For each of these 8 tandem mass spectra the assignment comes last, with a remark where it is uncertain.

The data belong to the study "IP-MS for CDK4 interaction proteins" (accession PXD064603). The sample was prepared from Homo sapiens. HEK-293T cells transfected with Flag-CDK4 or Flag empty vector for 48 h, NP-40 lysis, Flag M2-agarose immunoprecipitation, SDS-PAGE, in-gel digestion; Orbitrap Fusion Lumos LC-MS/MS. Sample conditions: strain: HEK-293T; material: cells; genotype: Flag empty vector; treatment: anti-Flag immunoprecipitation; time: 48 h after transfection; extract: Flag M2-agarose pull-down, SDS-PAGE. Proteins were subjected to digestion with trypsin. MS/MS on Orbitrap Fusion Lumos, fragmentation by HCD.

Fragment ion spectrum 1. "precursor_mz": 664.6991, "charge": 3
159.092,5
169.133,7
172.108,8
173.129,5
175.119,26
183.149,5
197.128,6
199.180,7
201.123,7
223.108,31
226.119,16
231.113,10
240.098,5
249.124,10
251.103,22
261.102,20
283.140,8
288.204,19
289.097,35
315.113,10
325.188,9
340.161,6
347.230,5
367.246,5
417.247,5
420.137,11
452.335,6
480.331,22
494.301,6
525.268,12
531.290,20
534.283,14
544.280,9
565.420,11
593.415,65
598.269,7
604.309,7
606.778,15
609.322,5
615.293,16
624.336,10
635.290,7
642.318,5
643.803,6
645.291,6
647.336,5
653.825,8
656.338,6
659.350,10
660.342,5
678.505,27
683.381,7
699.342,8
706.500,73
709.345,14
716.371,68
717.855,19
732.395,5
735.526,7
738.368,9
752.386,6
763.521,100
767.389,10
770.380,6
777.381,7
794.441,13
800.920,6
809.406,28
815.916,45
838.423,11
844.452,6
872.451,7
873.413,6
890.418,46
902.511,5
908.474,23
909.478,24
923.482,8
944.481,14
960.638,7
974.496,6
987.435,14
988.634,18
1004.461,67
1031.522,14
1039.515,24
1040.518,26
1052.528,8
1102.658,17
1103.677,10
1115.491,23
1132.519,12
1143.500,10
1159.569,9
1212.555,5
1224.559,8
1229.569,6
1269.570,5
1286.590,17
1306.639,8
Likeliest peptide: RPIILIGPQNC[Propionamide]GQNELR
How sure: probable, 90%
Marked peaks: 763.521 b7 | 706.500 b6 | 716.371 y6 | 1004.461 y8 | 593.415 b5 | 890.418 y7 | 289.097 int NC[Propionamide] | 678.505 a6 | 175.119 y1 | 1115.491 y9-NH3 | 480.331 b4 | 261.102 int NC[Propionamide]-CO | 531.290 y4 | 288.204 y2 | 988.634 b9 | 1286.590 y11 | 615.293 y10++ | 226.119 int PQ | 606.778 y10-NH3++ | 987.435 y8-NH3 | 1132.519 y9 | 565.420 a5 | 659.350 y5 | 699.342 y6-NH3 | 283.140 int GPQ | 960.638 a9 | 735.526 a7 | 635.290 y11-NH3++ | 1229.569 y10 | 643.803 y11++ | 452.335 a4 | 340.161 int PQN | 417.247 y3 | 367.246 b3 | 642.318 y5-NH3 | 1212.555 y10-NH3 | 1269.570 y11-NH3

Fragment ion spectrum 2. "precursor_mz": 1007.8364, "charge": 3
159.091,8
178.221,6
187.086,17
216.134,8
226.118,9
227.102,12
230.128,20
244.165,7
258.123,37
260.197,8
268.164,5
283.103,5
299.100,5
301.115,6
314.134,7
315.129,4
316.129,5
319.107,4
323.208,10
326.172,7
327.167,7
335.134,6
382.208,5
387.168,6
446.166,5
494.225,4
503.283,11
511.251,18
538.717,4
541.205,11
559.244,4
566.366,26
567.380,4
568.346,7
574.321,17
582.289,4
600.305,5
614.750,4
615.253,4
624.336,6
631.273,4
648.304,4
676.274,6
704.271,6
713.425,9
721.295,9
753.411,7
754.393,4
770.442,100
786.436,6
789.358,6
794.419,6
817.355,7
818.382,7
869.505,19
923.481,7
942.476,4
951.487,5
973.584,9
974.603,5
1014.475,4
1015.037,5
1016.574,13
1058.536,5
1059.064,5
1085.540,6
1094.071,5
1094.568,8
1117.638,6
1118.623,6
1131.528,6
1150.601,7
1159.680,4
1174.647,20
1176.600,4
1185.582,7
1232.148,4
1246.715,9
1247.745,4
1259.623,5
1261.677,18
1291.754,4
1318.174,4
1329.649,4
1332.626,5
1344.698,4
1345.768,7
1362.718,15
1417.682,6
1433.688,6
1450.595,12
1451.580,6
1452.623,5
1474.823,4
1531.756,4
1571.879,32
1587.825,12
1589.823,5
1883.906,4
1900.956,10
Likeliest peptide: AWEGNYLASKPDTPQTSGTFVPVANELK isolated at M+1
How sure: probable, 90%
Marked peaks: 770.442 y7 | 258.123 b2 | 230.128 a2 | 1174.647 y11 | 869.505 y8 | 1261.677 y12 | 511.251 int PVANE | 574.321 y5 | 1362.718 y13 | 1016.574 y9 | 1587.825 y15 | 541.205 b5-NH3 | 503.283 y4 | 1900.956 y18 | 721.295 b6 | 226.118 int PQ | 1094.568 y21++ isotope | 159.091 immonium W | 216.134 int SK | 260.197 y2 | 753.411 y7-NH3 | 1150.601 y22++ | 817.355 b7-NH3 | 327.167 int TPQ | 314.134 int PDT | 704.271 b6-NH3 | 794.419 y15++ | 335.134 int GNY | 301.115 int EGN | 1085.540 y21-NH3++ | 387.168 b3 | 1117.638 y10 | 1433.688 b13 | 624.336 int PVANEL | 1094.071 y21++ | 283.103 int EGN-H2O | 382.208 int PVAN | 600.305 b11-H2O++ | 1332.626 b12 | 316.129 int WE | 1058.536 y20++ | 268.164 int PVA | 1259.623 b24++ | 1015.037 y19++ | 942.476 y18-NH3++ | 1344.698 y13-H2O | 1232.148 y23++ | 315.129 int ANE | 1883.906 y18-NH3

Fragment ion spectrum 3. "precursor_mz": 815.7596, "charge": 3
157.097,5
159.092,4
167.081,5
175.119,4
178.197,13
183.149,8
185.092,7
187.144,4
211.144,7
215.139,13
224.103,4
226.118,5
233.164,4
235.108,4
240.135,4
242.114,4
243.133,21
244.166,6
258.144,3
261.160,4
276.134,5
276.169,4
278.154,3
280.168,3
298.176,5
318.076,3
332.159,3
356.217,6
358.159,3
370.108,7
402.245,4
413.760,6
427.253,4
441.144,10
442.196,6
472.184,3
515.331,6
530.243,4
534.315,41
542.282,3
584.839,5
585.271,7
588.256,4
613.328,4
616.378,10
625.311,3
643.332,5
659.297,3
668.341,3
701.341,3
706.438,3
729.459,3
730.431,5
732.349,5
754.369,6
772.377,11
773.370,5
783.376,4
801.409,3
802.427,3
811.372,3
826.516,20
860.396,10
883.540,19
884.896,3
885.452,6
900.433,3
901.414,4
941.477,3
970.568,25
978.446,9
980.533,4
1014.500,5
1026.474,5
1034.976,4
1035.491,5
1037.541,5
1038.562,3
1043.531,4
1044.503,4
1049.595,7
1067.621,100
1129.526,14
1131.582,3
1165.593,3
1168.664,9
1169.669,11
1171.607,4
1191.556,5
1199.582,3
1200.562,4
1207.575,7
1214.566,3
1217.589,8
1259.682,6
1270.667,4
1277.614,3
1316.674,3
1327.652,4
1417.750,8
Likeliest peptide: LELADTELEDFTPSGPLTLQVR isolated at M+1
How sure: confident, 99%
Marked peaks: 1067.621 y10 | 534.315 y10++ | 970.568 y9 | 243.133 b2 | 826.516 y7 | 883.540 y8 | 1129.526 b10 | 215.139 a2 | 772.377 b7 | 1169.669 y11 isotope | 616.378 y5 | 1168.664 y11 | 183.149 int PL-CO | 185.092 int PS | 211.144 int PL | 754.369 b7-H2O | 515.331 y4 | 356.217 b3 | 413.760 y7++ | 885.452 b8 | 643.332 b6 | 584.839 y11++ | 157.097 int PS-CO | 167.081 int PS-H2O | 1014.500 b9 | 224.103 int PSG-H2O | 402.245 y3 | 175.119 y1 | 242.114 int PSG | 427.253 b4 | 542.282 b5 | 358.159 int LED | 729.459 y6

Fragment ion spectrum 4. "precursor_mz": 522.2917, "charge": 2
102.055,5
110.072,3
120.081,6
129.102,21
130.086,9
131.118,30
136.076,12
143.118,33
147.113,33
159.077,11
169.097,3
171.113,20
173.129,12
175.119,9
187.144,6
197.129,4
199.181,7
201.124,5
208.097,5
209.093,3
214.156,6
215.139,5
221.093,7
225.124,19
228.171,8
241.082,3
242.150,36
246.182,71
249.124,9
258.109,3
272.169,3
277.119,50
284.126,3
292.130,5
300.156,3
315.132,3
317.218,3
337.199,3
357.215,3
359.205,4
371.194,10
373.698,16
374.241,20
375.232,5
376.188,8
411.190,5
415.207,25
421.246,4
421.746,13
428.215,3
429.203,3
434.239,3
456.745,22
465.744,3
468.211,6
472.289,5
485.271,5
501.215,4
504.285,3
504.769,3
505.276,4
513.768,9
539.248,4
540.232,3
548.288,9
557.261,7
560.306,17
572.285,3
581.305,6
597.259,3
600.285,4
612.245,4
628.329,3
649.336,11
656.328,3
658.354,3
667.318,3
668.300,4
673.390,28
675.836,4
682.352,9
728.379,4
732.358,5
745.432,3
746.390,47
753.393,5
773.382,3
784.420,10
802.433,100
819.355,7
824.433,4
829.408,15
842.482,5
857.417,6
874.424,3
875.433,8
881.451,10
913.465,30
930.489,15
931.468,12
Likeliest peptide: LQELE[Carbamidomethyl]GAVK
How sure: probable, 90%
Marked peaks: 802.433 y7 | 246.182 y2 | 242.150 b2 | 147.113 y1 | 143.118 int AV-CO | 913.465 y8-NH3 | 673.390 y6 | 456.745 y8-H2O++ | 129.102 y1-H2O | 374.241 y4 | 171.113 int AV | 225.124 b2-NH3 | 560.306 y5 | 930.489 y8 | 784.420 y7-H2O | 371.194 b3 | 130.086 y1-NH3 | 228.171 y2-H2O | 557.261 int QELE[Carbamidomethyl] | 214.156 a2 | 102.055 immonium E | 357.215 y4-NH3 | 300.156 int LE[Carbamidomethyl] | 428.215 int LE[Carbamidomethyl]GA | 337.199 y6++ | 258.109 int QE | 315.132 int E[Carbamidomethyl]GA | 317.218 y3

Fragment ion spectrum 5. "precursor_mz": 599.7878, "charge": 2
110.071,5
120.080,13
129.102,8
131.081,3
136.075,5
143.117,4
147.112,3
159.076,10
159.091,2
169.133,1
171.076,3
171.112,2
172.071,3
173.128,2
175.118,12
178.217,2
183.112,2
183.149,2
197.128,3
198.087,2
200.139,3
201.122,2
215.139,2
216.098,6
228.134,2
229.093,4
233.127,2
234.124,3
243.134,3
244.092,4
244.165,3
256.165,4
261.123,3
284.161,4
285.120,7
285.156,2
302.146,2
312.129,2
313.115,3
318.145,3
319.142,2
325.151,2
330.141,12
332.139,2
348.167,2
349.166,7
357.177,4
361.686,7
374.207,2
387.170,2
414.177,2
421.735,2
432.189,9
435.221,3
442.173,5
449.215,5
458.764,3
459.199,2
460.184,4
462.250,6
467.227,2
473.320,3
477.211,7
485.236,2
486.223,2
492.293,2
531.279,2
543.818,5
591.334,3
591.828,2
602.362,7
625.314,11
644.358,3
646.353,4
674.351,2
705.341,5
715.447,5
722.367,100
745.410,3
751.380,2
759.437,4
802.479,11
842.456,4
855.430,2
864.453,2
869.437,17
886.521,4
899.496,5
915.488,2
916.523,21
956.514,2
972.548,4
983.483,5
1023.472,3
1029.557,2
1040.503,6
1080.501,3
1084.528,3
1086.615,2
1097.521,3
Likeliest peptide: TGGNFPYLC[Propionamide]R
How sure: probable, 90%
Marked peaks: 722.367 y5 | 869.437 y6 | 120.080 immonium F | 330.141 b4 | 175.118 y1 | 625.314 y4 | 159.076 b2 | 349.166 y2 | 361.686 y5++ | 477.211 b5 | 1040.503 y8 | 216.098 b3 | 462.250 y3 | 983.483 y7 | 136.075 immonium Y | 705.341 y5-NH3 | 449.215 a5 | 460.184 b5-NH3 | 229.093 int GGN | 1097.521 y9 | 313.115 b4-NH3 | 131.081 a2 | 1080.501 y9-NH3 | 435.221 y6++ | 1023.472 y8-NH3 | 261.123 int PY | 172.071 int GN | 302.146 a4 | 332.139 y2-NH3 | 312.129 b4-H2O | 459.199 b5-H2O | 233.127 int PY-CO | 198.087 b3-H2O | 374.207 int PYL | 319.142 int GNF

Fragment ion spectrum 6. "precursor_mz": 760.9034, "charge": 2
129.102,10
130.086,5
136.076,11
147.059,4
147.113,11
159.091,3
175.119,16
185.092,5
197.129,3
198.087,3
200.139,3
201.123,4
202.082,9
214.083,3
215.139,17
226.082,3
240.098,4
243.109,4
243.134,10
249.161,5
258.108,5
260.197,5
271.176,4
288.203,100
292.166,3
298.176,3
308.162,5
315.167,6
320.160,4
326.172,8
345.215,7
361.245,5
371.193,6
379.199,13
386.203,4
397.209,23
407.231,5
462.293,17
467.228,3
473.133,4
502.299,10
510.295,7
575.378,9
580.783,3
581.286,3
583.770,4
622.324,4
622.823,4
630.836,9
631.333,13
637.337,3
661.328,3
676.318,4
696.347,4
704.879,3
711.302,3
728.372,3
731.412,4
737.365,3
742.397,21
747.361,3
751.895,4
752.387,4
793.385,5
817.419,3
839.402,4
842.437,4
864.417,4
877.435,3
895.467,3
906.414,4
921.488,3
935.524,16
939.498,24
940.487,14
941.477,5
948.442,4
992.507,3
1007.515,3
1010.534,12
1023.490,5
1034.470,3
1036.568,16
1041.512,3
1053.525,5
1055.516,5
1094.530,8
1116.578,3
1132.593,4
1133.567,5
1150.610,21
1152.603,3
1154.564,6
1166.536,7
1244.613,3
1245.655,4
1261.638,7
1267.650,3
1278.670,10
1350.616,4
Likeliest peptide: LEQNTC[Propionamide]SVITTLK
How sure: likely, 70%
Next best: something unlisted (unlikely, 30%)
Marked peaks: 1150.610 y10 | 462.293 y4 | 215.139 a2 | 935.524 y8 | 1036.568 y9 | 631.333 y11-NH3++ | 147.113 y1 | 129.102 y1-H2O | 1278.670 y11 | 243.134 b2 | 575.378 y5 | 630.836 y11-H2O++ | 1261.638 y11-NH3 | 371.193 b3 | 361.245 y3 | 260.197 y2 | 130.086 y1-NH3 | 752.387 precursor-NH3++ | 751.895 precursor-H2O++ | 467.228 b4-H2O | 1041.512 b9-H2O

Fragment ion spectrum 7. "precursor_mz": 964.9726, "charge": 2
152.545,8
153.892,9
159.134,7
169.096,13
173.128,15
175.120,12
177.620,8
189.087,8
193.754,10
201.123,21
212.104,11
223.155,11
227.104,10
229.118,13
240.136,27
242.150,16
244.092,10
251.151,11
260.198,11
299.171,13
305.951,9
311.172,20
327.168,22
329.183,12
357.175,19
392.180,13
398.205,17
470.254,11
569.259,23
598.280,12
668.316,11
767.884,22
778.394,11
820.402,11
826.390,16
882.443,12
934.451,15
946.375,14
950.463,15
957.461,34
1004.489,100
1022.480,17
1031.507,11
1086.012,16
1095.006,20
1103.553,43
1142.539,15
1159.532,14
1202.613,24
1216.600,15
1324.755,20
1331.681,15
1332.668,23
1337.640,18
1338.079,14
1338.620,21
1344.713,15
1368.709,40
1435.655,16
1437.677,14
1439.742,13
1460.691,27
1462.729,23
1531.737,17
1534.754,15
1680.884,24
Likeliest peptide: ASPAAAEEVVPEWASC[Propionamide]LK
How sure: likely, 70%
Next best: something unlisted (unlikely, 30%)
Marked peaks: 1004.489 y8 | 1103.553 y9 | 240.136 int PAA | 1460.691 y12 | 1202.613 y10 | 569.259 int PAAAEE | 327.168 b4 | 311.172 int PAAA | 1337.640 b13 | 398.205 b5 | 1531.737 y13 | 826.390 b9 | 1331.681 y11 | 299.171 a4 | 598.280 b7 | 260.198 y2 | 778.394 y6

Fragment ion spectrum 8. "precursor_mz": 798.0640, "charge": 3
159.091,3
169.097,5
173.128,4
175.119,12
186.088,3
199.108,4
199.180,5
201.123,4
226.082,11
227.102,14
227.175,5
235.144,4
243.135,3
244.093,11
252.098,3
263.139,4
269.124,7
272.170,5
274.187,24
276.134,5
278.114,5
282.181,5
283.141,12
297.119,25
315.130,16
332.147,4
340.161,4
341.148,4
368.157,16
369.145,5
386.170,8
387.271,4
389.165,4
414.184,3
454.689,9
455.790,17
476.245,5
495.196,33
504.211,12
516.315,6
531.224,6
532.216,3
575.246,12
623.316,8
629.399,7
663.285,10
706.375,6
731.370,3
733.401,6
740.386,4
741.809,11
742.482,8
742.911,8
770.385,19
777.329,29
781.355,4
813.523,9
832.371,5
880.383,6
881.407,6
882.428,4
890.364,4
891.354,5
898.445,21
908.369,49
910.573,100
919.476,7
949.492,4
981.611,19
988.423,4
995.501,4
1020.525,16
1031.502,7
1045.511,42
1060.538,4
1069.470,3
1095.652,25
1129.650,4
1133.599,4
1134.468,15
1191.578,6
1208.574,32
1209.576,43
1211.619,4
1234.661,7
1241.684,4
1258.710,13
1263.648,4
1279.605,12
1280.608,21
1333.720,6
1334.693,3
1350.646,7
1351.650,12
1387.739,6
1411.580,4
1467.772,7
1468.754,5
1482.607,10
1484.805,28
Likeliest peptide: HGN[Deamidated]GQPANMPEYNAPALLELVR
How sure: probable, 90%
Marked peaks: 910.573 y8 | 908.369 b9 | 495.196 b5 | 777.329 b8 | 1484.805 y13 | 1095.652 y10 | 274.187 y2 | 981.611 y9 | 455.790 y8++ | 1134.468 b11 | 227.102 int PE | 1258.710 y11 | 175.119 y1 | 575.246 int PEYNA | 504.211 int PEYN | 283.141 int GQP | 741.809 b14++ | 1482.607 b14 | 663.285 b7 | 813.523 y7 | 454.689 b9++ | 742.482 y6 | 742.911 y13++ | 629.399 y5 | 516.315 y4 | 282.181 int PAL | 278.114 int YN | 227.175 int LL | 169.097 int PA | 199.180 int LL-CO | 1411.580 b13 | 389.165 b8++ | 199.108 int PE-CO | 1241.684 y11-NH3 | 890.364 b9-H2O | 387.271 y3 | 332.147 b7++ | 949.492 y17++ | 243.135 int LE | 186.088 int GQ | 414.184 int PANM